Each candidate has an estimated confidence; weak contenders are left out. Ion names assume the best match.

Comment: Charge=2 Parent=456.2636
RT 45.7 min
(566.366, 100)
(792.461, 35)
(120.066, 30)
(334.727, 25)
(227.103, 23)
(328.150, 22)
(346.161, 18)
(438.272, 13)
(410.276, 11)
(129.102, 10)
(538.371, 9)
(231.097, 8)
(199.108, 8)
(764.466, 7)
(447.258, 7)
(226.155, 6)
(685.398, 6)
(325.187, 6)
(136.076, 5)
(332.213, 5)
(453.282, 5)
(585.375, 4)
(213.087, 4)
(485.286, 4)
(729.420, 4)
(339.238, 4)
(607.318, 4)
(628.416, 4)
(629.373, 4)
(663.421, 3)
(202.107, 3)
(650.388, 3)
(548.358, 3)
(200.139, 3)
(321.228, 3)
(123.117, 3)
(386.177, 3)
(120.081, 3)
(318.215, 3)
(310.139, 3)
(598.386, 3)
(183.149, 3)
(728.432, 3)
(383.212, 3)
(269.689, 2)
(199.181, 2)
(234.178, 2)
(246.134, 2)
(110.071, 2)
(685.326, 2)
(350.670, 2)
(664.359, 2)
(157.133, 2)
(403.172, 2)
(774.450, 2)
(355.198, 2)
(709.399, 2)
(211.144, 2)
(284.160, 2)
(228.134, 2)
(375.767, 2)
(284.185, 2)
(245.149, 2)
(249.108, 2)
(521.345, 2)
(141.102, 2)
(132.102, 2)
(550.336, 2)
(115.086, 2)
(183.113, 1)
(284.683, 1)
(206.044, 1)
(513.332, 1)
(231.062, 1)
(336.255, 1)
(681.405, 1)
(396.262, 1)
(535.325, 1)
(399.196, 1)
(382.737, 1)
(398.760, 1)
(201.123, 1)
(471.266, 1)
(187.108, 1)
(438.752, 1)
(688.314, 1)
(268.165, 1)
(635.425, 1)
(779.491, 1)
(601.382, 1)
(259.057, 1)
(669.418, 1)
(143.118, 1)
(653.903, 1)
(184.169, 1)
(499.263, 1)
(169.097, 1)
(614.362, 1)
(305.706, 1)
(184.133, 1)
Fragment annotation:
120.066: y1
183.149: PL-28 internal
199.108: PE-28 internal
211.144: PL internal
226.155: b2
227.103: PE internal
228.134: LGG internal
231.097: y2-18
249.108: y2
268.165: PLG internal
321.228: b3-18
325.187: PLGG internal
328.150: y3-18
332.213: b7^2
339.238: b3
346.161: y3
396.262: b4
438.272: PLGGL internal
447.258: parent-18^2
453.282: b5
535.325: PLGGLP internal
538.371: a6
548.358: b6-18
566.366: b6
635.425: a7
663.421: b7
764.466: a8
774.450: b8-18
792.461: b8
Peptide call: KPLGGLPET (firm)
Monoisotopic mass: 910.5124 Da
Error: +0.3 ppm
Cleavages seen: 7 of 8
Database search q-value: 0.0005
Protein match: Dystonin (DST, Q03001)
Location: 6513-6521
Protein's organism: Homo sapiens
Measured neutral mass: 910.513 Da
Stretches of unproven order: K1-P2

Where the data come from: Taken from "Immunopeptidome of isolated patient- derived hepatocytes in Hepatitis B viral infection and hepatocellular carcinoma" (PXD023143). The sample was prepared from Homo sapiens. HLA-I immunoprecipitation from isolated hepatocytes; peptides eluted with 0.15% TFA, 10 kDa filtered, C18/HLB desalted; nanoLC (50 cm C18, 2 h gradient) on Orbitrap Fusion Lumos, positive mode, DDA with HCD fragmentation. Recorded for this sample: extract: HLA-I bound peptides (immunoprecipitation). The samples were not digested with a protease. Mass spectrometer Orbitrap Fusion Lumos, fragmentation HCD.